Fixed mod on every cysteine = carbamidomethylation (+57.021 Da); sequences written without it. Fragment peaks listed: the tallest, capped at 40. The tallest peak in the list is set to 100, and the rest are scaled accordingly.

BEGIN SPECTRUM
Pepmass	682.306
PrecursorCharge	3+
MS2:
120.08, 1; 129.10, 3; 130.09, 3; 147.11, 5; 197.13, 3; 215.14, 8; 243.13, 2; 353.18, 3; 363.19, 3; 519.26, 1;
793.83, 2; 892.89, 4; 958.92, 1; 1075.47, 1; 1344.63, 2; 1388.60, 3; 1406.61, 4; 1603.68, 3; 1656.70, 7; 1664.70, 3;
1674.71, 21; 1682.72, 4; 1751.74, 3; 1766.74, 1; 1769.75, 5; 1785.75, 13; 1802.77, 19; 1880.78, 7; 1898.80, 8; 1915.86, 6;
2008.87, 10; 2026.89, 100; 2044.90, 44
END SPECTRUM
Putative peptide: ELQAQIAELQEDFESEK with a calcium ion in place of two protons (+37.947 Da) (unlocalised) (high)
Observed mass: 2043.896 Da
Ions assigned: 147.11 y1, 363.19 y3, 1603.68 y13, 1674.71 y14, 1802.77 y15, 1915.86 y16, 243.13 b2, 1406.61 b12, 1682.72 b14, 1769.75 b15, 1898.80 b16, 129.10 y1-H2O, 130.09 y1-NH3, 793.83 y13-NH3++, 1656.70 y14-H2O, 1785.75 y15-NH3, 892.89 y15-H2O++, 353.18 b3-H2O, 1388.60 b12-H2O, 1664.70 b14-H2O, 1751.74 b15-H2O, 1880.78 b16-H2O, 215.14 a2, 2044.90 parent, 120.08 immonium F

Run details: The biological source of the sample is Homo sapiens. Sample conditions: strain: Jurkat T cells with Raji B cells; material: cell lysate; extract: Strep-Tactin affinity purification of PD-1 complexes. Proteins were cut into peptides with trypsin. Mass spectrometer: Orbitrap Fusion Lumos. Peaks come from MaxQuant's processed lists, in which most multiply charged fragments are given as 1+.